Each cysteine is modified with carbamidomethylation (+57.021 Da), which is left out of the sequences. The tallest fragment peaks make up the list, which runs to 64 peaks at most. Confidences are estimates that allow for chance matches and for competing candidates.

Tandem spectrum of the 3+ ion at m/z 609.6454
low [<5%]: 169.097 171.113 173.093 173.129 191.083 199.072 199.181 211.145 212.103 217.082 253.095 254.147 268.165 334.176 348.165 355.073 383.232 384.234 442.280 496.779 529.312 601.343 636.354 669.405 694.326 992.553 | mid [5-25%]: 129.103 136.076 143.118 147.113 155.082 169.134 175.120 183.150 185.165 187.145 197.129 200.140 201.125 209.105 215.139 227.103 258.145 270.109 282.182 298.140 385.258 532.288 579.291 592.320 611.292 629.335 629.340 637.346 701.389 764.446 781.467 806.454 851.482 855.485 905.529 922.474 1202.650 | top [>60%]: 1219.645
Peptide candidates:
* AQGLADTLLDEAPSAGAAR [60%]
What each peak is:
175.120,y1
532.288,y6
629.335,y7

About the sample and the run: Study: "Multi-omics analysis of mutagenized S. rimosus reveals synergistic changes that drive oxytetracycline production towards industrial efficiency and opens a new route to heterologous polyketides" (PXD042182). The sample was taken from Streptomyces rimosus subsp. rimosus. Sample details: material: cells. Digest: trypsin. Source instrument: Q Exactive HF. Where isotope peaks gave a fragment's charge, it was converted to its singly charged m/z.